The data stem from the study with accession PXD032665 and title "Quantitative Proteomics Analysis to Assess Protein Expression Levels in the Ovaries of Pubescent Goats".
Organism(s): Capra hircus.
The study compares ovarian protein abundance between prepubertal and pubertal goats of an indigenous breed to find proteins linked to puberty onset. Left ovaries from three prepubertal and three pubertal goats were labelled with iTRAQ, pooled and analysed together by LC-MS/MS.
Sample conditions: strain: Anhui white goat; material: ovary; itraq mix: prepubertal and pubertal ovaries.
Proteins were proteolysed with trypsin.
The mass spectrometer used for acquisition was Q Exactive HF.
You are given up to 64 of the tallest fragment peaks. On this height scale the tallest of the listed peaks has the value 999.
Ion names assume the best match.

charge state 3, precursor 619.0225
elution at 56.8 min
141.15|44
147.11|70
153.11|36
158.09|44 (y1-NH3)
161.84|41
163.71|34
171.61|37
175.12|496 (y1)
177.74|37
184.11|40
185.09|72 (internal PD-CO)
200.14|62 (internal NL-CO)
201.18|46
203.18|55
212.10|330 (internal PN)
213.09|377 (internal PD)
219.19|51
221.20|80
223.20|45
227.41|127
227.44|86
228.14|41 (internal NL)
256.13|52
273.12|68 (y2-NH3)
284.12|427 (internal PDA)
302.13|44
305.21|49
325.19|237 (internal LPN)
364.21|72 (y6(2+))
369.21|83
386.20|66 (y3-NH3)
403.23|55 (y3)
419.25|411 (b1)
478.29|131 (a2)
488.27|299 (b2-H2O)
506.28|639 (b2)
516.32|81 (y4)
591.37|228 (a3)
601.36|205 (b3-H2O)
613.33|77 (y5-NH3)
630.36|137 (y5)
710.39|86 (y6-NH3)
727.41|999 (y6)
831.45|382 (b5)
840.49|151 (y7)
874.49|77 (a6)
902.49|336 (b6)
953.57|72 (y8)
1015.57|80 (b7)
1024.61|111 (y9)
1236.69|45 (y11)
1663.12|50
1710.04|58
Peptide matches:
1) [+304.2054]-NSLPDALLPNLLDR 99%
PTMs: an iTRAQ 8-plex tag on the N-terminus; Molecular formula: C75[13C]7H139N22[15N]O25; Error: -3.3 ppm; Bonds covered: 11 of 13; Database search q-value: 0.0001; Measured neutral mass: 1854.046 Da